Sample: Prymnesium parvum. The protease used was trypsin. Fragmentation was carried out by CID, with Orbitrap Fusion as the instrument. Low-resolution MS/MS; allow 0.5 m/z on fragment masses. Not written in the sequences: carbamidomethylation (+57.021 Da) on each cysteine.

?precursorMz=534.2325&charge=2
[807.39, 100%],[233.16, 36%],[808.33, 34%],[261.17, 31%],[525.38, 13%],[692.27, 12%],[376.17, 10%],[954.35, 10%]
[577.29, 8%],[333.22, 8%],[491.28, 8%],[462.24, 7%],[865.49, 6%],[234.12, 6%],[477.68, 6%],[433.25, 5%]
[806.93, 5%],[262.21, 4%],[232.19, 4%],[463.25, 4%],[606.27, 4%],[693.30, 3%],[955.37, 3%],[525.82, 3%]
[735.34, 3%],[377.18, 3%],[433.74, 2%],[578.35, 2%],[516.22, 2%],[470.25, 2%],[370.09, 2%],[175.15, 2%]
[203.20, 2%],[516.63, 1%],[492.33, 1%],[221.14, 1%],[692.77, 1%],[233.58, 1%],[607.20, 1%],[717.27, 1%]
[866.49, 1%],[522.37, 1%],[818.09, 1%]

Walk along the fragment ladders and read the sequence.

Taking the precursor at m/z 534.2325 with its charge of 2+, we get a neutral mass of 1066.450 Da.

The y series goes from the C-terminus, and its starting value is water plus a proton (19.018):
y1 175.15: +156.13 = R
y2 232.19: +57.04 = G
y3 333.22: +101.03 = T
y4 462.24: +129.02 = E
y5 577.29: +115.05 = D
y6 692.27: +114.98 = D
y7 807.39: +115.12 = D
y8 954.35: +146.96 = F
Subtracting the last y ion from MH+: 113.11 = L/I

We read the b series from the N-terminus, starting from a proton (1.007):
b2 261.17: +260.16 = a mass that would fit E + M, or F + L/I, or L/I + M(+15.99), or P + Y
b3 376.17: +115.00 = D
b4 491.28: +115.11 = D
b5 606.27: +114.99 = D
b6 735.34: +129.07 = E
MH+ minus water minus the last b ion: 314.11 = a mass that would fit K/Q + W

Peptide match LFDDDETGR; calc. mass 1066.457 Da. The masses do not tell L from I, so that choice is not read from the ladders.

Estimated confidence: 99%
Fragment assignments: 807.39 (y7), 233.16 (a2), 808.33 (y7 M+1), 261.17 (b2), 525.38 (p-H2O(2+)), 692.27 (y6), 376.17 (b3), 954.35 (y8), 577.29 (y5), 333.22 (y3), 491.28 (b4), 462.24 (y4), 477.68 (y8(2+)), 232.19 (y2), 606.27 (b5), 955.37 (y8 M+1), 735.34 (b6), 377.18 (b3 M+1), 175.15 (y1), 492.33 (b4 M+1), 607.20 (b5 M+1), 717.27 (b6-H2O)